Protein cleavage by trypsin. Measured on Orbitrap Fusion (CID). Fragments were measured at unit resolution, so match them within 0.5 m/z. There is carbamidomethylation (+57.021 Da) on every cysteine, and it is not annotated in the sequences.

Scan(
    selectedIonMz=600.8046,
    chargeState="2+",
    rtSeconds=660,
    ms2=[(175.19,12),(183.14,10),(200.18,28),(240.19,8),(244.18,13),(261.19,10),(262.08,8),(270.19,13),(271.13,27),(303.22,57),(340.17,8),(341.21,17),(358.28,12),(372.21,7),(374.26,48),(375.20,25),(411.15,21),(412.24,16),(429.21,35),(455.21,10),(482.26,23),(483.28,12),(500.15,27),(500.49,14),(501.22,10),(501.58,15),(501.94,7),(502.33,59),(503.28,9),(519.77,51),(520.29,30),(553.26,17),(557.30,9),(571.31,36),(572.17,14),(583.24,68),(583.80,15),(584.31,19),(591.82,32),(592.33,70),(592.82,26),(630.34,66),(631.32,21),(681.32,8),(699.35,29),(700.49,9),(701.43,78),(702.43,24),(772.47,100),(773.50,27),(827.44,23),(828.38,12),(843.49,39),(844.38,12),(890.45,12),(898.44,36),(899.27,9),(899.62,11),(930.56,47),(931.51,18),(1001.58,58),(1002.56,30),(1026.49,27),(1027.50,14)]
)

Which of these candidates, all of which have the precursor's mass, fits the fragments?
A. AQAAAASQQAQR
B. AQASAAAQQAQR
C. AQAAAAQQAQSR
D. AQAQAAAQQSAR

AQASAAAQQAQR (B).

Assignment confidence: near certain, 99%
Peak annotations:
y1 175.19
b2-NH3 183.14
b2 200.18
b3 271.13
y2 303.22
b4-H2O 340.17
b4-NH3 341.21
b4 358.28
y3 374.26
b5-H2O 411.15
b5 429.21
b6-H2O 482.26
b6 500.15
y10(2+) 501.58
y4 502.33
y4 isotope 503.28
b7-H2O 553.26
b7 571.31
b7 isotope 572.17
prec-H2O(2+) 591.82
y5 630.34
y5 isotope 631.32
b8-H2O 681.32
b8 699.35
b8 isotope 700.49
y6 701.43
y6 isotope 702.43
y7 772.47
y7 isotope 773.50
b9 827.44
b9 isotope 828.38
y8 843.49
y8 isotope 844.38
b10 898.44
b10 isotope 899.27
y9 930.56
y9 isotope 931.51
y10 1001.58
y10 isotope 1002.56
b11 1026.49
b11 isotope 1027.50